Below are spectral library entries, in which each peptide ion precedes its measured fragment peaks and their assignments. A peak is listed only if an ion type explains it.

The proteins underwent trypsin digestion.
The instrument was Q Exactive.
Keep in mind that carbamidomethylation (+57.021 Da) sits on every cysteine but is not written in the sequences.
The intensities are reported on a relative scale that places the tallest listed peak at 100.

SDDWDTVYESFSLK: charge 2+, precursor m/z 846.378
120.081|21 immonium F, 129.103|9 y1-18, 130.086|4 y1-17, 136.076|27 immonium Y, 147.113|21 y1
159.092|100 immonium W, 173.129|4 internal-TV-28, 175.071|8 a2, 183.112|4 internal-TV-18, 201.124|9 internal-TV
203.067|32 b2, 235.107|11 internal-SF, 260.196|8 y2, 274.118|19 internal-DW-28, 302.114|11 internal-DW
318.094|43 b3, 347.228|24 y3, 362.133|5 internal-YES-18, 380.145|6 internal-YES, 494.295|10 y4
581.326|34 y5, 873.425|46 y7, 972.493|10 y8, 1073.556|10 y9, 1188.567|27 y10
P(correct): 0.99

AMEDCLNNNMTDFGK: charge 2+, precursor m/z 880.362
102.056|5 immonium E, 104.053|26 immonium M, 120.081|13 immonium F, 129.103|26 y1-18, 130.087|15 y1-17
133.043|23 immonium C(cam), 147.113|29 y1, 175.090|100 a2, 187.108|6 y2-17, 203.085|50 b2
204.134|62 y2, 227.068|10 internal-ED-18, 228.135|6 internal-LN, 229.094|12 internal-NN, 245.077|5 internal-ED
261.092|9 internal-ME, 276.066|6 internal-DC, 332.130|5 b3, 351.203|56 y3, 387.097|22 internal-EDC-18
405.109|7 internal-EDC, 466.231|12 y4, 567.278|32 y5, 698.315|11 y6, 812.364|12 y7
1040.449|17 y9
P(correct): 0.99

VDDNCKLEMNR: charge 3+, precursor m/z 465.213
102.056|7 immonium E, 104.053|4 immonium M, 112.088|6 immonium R-17, 133.043|22 immonium C(cam), 157.109|3 y1-18
158.093|9 y1-17, 175.119|30 y1, 187.108|23 a2, 203.067|9 internal-DD-28, 215.103|5 b2
230.078|11 internal-DN, 231.061|10 internal-DD, 243.134|6 internal-LE, 275.081|4 internal-NC, 289.162|8 y2
345.107|7 internal-DDN, 395.717|6 y6^2, 403.178|7 y3-17, 420.204|30 y3, 531.233|6 y4-18
549.248|61 y4, 644.319|4 y5-18, 662.330|100 y5, 790.426|37 y6, 950.461|29 y7
1294.552|11 y10
P(correct): 0.99